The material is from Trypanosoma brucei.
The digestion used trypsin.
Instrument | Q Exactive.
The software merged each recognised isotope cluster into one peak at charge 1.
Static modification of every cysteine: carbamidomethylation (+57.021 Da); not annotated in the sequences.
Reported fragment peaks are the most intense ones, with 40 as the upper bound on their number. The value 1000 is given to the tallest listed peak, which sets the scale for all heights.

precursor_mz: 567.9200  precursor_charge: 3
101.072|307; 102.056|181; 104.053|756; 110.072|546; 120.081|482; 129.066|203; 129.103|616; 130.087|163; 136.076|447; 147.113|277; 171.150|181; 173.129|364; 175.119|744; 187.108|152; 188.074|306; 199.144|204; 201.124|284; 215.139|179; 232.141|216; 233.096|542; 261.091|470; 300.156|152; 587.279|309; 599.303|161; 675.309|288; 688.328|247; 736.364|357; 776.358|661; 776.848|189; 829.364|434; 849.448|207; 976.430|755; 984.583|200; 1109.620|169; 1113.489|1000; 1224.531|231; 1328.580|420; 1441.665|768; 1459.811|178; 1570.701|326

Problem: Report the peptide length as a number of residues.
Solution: Peptide length = 13 residues.

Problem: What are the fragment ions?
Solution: 175.12 [y1 +R], 829.36 [y6], 976.43 [y7 +F], 1113.49 [y8 +H], 1328.58 [y10 +SQ], 1441.67 [y11 +L], 1570.70 [y12 +E], 261.09 [b2 +ME], 1224.53 [y9-NH3], 776.85 [y12-H2O++], 233.10 [a2], 173.13 [LS-CO internal], 201.12 [LS internal], 101.07 [Q immonium], 102.06 [E immonium], 104.05 [M immonium], 110.07 [H immonium], 120.08 [F immonium]

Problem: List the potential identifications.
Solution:
* MELSQHFCDELHR | confident

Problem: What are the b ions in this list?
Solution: b2.